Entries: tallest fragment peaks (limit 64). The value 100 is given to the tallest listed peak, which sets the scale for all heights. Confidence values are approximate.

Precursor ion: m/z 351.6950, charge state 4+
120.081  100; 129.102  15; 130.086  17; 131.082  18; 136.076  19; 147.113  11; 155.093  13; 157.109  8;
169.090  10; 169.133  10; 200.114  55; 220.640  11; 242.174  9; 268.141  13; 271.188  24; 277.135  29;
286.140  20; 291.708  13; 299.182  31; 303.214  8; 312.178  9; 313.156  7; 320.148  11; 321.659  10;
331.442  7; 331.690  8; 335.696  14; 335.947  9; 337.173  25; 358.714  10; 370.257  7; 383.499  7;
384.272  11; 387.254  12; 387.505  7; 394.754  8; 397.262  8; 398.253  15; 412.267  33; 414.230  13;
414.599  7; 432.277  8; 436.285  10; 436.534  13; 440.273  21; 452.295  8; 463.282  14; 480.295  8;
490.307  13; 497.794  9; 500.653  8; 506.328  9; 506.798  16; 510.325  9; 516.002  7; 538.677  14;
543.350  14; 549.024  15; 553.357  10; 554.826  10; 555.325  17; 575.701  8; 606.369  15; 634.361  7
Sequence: [Carbamyl]-RVLM[Oxidation]EYIHRK - 0.80
Neutral mass: 1402.751 Da
Peak identities:
y1-H2O	129.102
y1-NH3	130.086
immonium Y	136.076
y1	147.113
b1	200.114
y3++	220.640
a2	271.188
b2	299.182
y2	303.214
prec-CH4SO++++	335.696
prec-CH4SO++++ isotope	335.947
y5++	358.714
a3	384.272
b3	412.267
y6-H2O++	414.230
y3	440.273
y4	553.357

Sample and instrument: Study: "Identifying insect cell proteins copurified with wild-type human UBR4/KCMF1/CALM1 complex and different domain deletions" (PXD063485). Derived from Trichoplusia ni. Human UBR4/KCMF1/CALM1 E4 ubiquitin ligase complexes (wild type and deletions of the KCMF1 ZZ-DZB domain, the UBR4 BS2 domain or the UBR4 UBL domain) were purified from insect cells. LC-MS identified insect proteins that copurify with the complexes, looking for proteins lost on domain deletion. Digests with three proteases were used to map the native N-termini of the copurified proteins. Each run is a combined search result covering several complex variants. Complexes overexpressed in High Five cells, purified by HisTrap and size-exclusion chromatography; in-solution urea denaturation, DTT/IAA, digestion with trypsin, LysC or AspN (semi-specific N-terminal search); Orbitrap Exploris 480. Sample details: strain: High Five cells; material: purified recombinant human UBR4/KCMF1/CALM1 complex with copurified insect proteins; extract: HisTrap affinity and size-exclusion purification. Digested with trypsin. The peptide ions were fragmented by HCD; the mass spectrometer was Orbitrap Exploris 480.